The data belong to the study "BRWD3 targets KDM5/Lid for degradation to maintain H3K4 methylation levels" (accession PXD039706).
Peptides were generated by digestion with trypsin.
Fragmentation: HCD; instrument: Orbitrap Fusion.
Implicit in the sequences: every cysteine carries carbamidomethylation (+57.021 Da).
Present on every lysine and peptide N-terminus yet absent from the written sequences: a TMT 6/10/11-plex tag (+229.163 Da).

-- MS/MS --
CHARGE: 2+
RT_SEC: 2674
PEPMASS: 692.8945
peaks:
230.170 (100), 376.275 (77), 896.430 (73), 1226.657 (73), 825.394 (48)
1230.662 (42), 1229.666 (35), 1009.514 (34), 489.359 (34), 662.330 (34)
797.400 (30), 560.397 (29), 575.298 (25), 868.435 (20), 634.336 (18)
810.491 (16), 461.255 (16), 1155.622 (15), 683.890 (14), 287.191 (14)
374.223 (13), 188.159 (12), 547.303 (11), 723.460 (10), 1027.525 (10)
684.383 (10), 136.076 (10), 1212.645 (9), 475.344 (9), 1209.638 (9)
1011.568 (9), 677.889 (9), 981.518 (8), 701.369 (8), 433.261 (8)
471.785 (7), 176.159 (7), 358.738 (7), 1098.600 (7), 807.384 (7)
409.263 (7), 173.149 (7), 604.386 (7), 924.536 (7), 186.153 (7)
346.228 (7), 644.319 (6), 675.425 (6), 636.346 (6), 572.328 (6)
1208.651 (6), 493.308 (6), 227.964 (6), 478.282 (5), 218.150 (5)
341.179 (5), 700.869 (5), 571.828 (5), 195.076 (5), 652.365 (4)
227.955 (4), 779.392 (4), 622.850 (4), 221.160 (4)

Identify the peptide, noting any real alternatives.
GSSNSYAIK, probability 0.99

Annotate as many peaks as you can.
230.170 [tag ion] | 376.275 [y1] | 896.430 [b7] | 825.394 [b6] | 1009.514 [b8] | 489.359 [y2] | 662.330 [b5] | 797.400 [a6] | 560.397 [y3] | 575.298 [b4] | 868.435 [a7] | 634.336 [a5] | 810.491 [y5] | 461.255 [b3] | 683.890 [prec-H2O(2+)] | 287.191 [b1] | 374.223 [b2] | 547.303 [a4] | 723.460 [y4] | 684.383 [prec-NH3(2+)] | 136.076 [imm(Y)] | 1011.568 [y7] | 981.518 [a8] | 433.261 [a3] | 1098.600 [y8] | 807.384 [b6-H2O] | 924.536 [y6] | 346.228 [a2] | 644.319 [b5-H2O]